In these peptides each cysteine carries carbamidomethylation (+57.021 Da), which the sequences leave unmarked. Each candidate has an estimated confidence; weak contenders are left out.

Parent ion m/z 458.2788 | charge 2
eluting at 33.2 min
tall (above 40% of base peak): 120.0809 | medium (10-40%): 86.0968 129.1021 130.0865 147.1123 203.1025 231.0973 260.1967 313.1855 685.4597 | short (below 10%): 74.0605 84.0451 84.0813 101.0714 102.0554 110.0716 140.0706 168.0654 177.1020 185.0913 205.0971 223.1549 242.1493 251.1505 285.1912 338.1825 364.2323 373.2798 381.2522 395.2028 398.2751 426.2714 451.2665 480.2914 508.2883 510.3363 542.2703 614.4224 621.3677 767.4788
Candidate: TEAGAIILK (prob. 0.99)
Mods: none; Elemental formula: C41H74N10O13; Precursor mass error: -0.7 ppm; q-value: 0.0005; From protein: O-methylsterigmatocystin oxidoreductase (ASPBRDRAFT_46187, A0A1L9UB58); Location: 174-182; Organism: Aspergillus brasiliensis; Order not shown by the fragments: T1-E2, G4-I6
Identified fragments:
a2	203.10
y1-H2O	129.10
immonium L/I	86.10
b2	231.10
y1	147.11
AGAI internal	313.19
y2	260.20
y7	685.46
y1-NH3	130.09
a1	74.06
immonium K-NH3	84.08
y3	373.28
y6	614.42
GAI internal	242.15
immonium E	102.06
immonium E-H2O	84.05

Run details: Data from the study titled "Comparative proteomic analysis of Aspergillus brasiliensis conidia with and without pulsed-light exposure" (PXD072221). Sampled organism(s): Aspergillus brasiliensis CBS 101740. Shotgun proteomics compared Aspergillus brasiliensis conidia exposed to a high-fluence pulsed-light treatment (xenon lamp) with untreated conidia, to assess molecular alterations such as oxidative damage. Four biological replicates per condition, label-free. Sample details: strain: CBS 101740; material: conidia; treatment: pulsed light; dose: 1.24 J/cm2. Peptides were produced with trypsin as the protease. Recorded on Q Exactive HF.